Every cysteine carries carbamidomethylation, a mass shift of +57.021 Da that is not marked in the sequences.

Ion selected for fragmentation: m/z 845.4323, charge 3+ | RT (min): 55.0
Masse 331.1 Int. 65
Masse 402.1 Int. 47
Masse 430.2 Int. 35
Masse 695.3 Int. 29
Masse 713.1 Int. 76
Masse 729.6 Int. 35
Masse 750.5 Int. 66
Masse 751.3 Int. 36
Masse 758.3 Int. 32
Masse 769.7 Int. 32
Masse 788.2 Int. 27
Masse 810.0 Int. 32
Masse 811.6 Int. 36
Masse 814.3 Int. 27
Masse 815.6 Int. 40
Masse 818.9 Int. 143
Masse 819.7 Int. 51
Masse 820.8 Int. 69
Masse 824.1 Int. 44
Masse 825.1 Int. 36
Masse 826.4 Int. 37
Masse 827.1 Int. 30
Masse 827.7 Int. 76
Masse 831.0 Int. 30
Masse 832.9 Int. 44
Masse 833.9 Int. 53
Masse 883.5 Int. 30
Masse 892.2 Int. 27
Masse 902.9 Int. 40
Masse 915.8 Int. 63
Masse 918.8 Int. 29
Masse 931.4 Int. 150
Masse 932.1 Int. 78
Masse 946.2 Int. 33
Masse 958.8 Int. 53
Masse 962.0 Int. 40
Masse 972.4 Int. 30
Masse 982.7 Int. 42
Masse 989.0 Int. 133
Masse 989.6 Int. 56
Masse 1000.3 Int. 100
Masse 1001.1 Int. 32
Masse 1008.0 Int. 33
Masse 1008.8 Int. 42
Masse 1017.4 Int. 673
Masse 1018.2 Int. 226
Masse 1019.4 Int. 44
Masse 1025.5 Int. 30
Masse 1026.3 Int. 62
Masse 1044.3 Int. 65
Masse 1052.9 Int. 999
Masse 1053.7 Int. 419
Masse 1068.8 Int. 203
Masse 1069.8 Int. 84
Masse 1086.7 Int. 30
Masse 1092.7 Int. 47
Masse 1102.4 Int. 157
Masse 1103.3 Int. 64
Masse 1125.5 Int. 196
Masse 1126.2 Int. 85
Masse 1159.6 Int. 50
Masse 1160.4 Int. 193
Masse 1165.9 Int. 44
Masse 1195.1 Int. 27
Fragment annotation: y18++ = 931.4; y19++ = 989.0; y20++ = 1017.4; y21++ = 1052.9; y22++ = 1102.4; y23++ = 1160.4; b3 = 331.1; b4 = 430.2; b9-NH3 = 814.3
Peptide: TNDVAGDGTTTATVLAQ(deam)AMIREGLK, probability 75%

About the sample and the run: Sample from Bacillus subtilis subsp. subtilis str. 168. Sample conditions: strain: 168 trp+; material: cells (intracellular proteins); extract: Lys-C digest; method: LTQ Orbitrap Elite, CID. Note that fragmentation was by CID. Fragment m/z values are accurate only to about 0.5.